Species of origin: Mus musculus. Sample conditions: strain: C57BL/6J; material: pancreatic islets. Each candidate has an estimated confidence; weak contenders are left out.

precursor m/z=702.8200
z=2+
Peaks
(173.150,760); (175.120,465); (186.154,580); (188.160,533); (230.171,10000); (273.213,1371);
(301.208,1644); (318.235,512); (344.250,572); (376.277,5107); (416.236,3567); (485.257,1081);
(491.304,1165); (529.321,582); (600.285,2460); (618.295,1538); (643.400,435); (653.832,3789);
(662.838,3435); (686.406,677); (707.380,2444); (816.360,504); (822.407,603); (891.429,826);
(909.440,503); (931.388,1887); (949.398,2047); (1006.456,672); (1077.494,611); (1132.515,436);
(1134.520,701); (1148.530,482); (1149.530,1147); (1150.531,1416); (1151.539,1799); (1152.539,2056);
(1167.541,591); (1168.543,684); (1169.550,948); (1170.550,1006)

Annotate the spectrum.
[(376.28, "y1"), (491.30, "y2"), (707.38, "y4"), (822.41, "y5"), (301.21, "b1"), (416.24, "b2"), (891.43, "y6-98"), (1006.46, "y7-98"), (485.26, "b3-98"), (600.29, "b4-98"), (816.36, "b6-98"), (931.39, "b7-98"), (273.21, "a1"), (653.83, "precursor-98^2"), (230.17, "cleaved tag")]

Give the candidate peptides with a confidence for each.
(tmt)-ADS(ph)DSEDK(tmt) [probable]

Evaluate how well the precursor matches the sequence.
Error +2.2 ppm vs. calculated m/z 702.8184.

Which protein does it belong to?
Chromobox protein homolog 1 (Cbx1, P83917), residues 87 to 94.

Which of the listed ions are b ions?
b1 and b2.